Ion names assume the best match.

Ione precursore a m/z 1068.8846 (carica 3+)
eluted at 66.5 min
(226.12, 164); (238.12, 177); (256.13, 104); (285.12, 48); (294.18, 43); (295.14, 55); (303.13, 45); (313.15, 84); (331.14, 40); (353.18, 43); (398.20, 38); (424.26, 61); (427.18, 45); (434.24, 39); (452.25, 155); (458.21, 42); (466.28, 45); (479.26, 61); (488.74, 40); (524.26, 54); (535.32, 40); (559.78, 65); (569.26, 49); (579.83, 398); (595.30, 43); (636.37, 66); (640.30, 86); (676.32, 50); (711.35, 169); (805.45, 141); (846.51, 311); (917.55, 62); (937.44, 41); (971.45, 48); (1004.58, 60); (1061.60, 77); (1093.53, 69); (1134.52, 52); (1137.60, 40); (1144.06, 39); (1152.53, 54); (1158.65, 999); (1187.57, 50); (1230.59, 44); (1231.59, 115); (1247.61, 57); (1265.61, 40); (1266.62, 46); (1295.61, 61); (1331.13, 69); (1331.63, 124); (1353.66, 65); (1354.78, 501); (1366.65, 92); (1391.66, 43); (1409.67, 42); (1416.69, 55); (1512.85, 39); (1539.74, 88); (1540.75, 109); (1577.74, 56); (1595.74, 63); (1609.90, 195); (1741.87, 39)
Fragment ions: 238.12 = internal PSA-H2O | 256.13 = internal PSA | 285.12 = b3-H2O | 294.18 = y2 | 303.13 = b3 | 313.15 = internal PGSA | 331.14 = internal SGW | 353.18 = internal PSAP | 398.20 = b4-H2O | 452.25 = internal PSAPV | 535.32 = y4 | 579.83 = y11 2+ | 636.37 = y5 | 805.45 = y16 2+ | 846.51 = y7 | 917.55 = y8 | 971.45 = b9-H2O | 1004.58 = y9 | 1061.60 = y10 | 1134.52 = b10-H2O | 1152.53 = b10 | 1158.65 = y11 | 1247.61 = b11-H2O | 1265.61 = b11 | 1266.62 = b11 M+1 | 1354.78 = y13 | 1391.66 = b13-H2O | 1409.67 = b13 | 1512.85 = y15 | 1577.74 = b14-H2O | 1595.74 = b14 | 1609.90 = y16
What it could be:
1. SQSLQGTTWYISGWPSAPVPGSAPITLQFK (0.99)
PTMs: none
Explained intensity: 66%
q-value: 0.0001
Species: Synechocystis sp.
Measured neutral mass: 3203.632 Da

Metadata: Sample origin: Synechocystis sp. PCC 6803 substr. GT-I. Proteolysis was carried out with trypsin. The spectra come from Q Exactive HF, and fragmentation was by HCD.